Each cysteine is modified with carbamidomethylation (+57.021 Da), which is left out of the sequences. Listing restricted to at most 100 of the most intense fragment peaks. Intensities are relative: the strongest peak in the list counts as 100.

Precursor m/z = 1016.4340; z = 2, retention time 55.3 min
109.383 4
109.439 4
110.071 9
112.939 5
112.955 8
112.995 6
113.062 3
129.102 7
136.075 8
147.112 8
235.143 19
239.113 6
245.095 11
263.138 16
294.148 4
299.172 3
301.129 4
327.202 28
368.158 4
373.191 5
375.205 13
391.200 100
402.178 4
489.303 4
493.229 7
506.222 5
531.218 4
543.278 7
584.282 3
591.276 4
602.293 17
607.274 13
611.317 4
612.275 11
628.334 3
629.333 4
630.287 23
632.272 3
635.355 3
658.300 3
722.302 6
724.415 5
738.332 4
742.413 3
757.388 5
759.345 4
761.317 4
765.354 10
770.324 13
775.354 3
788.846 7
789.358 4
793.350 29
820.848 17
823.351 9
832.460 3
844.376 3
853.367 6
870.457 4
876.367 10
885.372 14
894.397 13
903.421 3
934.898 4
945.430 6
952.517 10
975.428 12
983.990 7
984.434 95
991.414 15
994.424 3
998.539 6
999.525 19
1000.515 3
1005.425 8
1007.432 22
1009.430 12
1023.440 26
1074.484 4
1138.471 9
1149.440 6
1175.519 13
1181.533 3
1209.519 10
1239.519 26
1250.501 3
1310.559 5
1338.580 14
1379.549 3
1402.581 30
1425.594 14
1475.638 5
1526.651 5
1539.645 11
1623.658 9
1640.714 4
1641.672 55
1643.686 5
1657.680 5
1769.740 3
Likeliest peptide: YVETHYTEWTDTDPM[+15.9949]K
P(correct): 0.99
Runners-up: none
Theoretical neutral mass: 2030.8568 Da | Explained intensity: 81% | Bond coverage: 15 of 15 | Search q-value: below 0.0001 | Observed mass: 2030.853 Da | Order not fixed by the main ion series: none
Interpreted peaks:
immonium H	110.071
y1-H2O	129.102
immonium Y	136.075
y1	147.112
a2	235.143
internal TH	239.113
internal PM[+15.9949]	245.095
b2	263.138
y2	294.148
internal HY	301.129
y3-CH4SO	327.202
internal ETH	368.158
y3-H2O	373.191
y3	391.200
internal THY	402.178
b4	493.229
y4	506.222
internal ETHY	531.218
y5-CH4SO	543.278
a5	602.293
y5	607.274
b5-H2O	612.275
b5	630.287
y6-CH4SO	658.300
y6	722.302
y12-H2O^2	761.317
a6	765.354
y12^2	770.324
y13-CH4SO^2	788.846
b6	793.350
y13^2	820.848
y7	823.351
y14-CH4SO^2	853.367
y14-H2O^2	876.367
y14^2	885.372
b7	894.397
y15^2	934.898
y8-CH4SO	945.430
precursor-CH4SO^2	984.434
y8-H2O	991.414
b8-H2O	1005.425
precursor-H2O^2	1007.432
y8	1009.430
b8	1023.440
y9	1138.471
y10-CH4SO	1175.519
a9	1181.533
b9	1209.519
y10	1239.519
b10	1310.559
y11-CH4SO	1338.580
y11	1402.581
b11	1425.594
y12-CH4SO	1475.638
b12	1526.651
y12	1539.645
b13-H2O	1623.658
b13	1641.672
y14	1769.740

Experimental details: Proteolytic enzyme: trypsin. Fragment spectra were generated by HCD and measured on Orbitrap Exploris 480.